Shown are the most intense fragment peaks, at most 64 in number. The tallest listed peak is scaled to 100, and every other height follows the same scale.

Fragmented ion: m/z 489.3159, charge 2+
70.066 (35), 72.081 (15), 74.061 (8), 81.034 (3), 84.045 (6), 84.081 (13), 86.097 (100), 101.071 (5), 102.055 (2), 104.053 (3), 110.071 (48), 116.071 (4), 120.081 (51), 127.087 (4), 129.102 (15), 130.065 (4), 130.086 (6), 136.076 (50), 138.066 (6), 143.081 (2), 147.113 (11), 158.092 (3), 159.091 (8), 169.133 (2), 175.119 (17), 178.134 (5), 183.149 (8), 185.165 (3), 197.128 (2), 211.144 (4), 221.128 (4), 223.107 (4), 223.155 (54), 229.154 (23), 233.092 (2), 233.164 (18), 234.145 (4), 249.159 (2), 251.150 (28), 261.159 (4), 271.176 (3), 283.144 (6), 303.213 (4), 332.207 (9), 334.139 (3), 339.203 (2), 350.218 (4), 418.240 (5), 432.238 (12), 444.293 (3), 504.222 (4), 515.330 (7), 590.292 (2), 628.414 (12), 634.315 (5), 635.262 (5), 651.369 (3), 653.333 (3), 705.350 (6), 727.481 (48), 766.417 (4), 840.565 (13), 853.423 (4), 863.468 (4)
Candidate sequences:
1. HIVIAGVLR (very high, 99%)
Modified residues: none
Monoisotopic mass: 976.6182 Da
Matched intensity: 48%
Backbone bonds with an ion: 6 of 8
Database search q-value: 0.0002
Order not fixed by the main ion series: G6-L8
Fragment annotation:
V immonium	72.081
L/I immonium	86.097
H immonium	110.071
y1-NH3	158.092
y1	175.119
a2	223.155
b2	251.150
y2-NH3	271.176
b3-H2O	332.207
b3	350.218
y4	444.293
y5	515.330
y6	628.414
y7	727.481
y8	840.565

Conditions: Proteins were digested with trypsin. Instrument: Q Exactive HF, HCD.